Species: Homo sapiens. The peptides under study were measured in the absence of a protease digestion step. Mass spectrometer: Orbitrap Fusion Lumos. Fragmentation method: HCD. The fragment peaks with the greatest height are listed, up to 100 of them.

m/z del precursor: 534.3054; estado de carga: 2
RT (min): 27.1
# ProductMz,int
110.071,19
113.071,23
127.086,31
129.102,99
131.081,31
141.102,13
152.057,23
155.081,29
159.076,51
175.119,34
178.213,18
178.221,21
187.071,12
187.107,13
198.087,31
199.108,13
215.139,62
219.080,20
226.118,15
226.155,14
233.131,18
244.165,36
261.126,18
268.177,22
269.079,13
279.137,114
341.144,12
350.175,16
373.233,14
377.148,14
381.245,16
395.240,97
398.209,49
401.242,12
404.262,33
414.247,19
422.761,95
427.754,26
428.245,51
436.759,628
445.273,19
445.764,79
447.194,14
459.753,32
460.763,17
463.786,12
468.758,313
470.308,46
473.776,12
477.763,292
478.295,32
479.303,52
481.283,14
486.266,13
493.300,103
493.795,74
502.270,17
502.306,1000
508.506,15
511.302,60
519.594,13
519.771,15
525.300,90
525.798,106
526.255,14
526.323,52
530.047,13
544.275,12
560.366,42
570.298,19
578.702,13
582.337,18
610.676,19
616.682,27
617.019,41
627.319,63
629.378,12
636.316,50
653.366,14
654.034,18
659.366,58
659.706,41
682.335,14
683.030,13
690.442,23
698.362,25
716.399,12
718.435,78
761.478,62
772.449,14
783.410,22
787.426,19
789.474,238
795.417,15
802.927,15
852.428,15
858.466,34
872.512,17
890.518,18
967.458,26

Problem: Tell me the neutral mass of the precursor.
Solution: The m/z less the proton mass (1.00728), all multiplied by 2, is 1066.596 Da.

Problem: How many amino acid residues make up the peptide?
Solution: Peptide length = 9 residues.

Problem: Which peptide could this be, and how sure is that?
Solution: KRFKSAAM[Oxidation]L - 0.99

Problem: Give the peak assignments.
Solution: 279.137 (y2) | 350.175 (y3) | 783.410 (y7) | 560.366 (b4) | 718.435 (b6) | 789.474 (b7) | 395.240 (b7^2+) | 468.758 (b8^2+) | 215.139 (y2-CH4SO) | 261.126 (y2-H2O) | 268.177 (b2-NH3) | 772.449 (b7-NH3) | 872.512 (b8-CH4SO) | 459.753 (b8-H2O^2+) | 690.442 (a6) | 761.478 (a7) | 502.306 (precursor-CH4SO^2+) | 525.300 (precursor-H2O^2+) | 377.148 (int SAAM[Oxidation]) | 525.798 (precursor-H2O^2+ 13C)

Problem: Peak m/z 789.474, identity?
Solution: The signal at m/z 789.474 corresponds to b7, namely the first 7 residues (KRFKSAA), charge 1+.

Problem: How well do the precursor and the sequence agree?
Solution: The deviation from the calculated m/z of 534.3051 is +0.5 ppm.

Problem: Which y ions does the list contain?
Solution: y2, y3 and y7.

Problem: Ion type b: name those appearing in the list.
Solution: b4, b6, b7 and b8.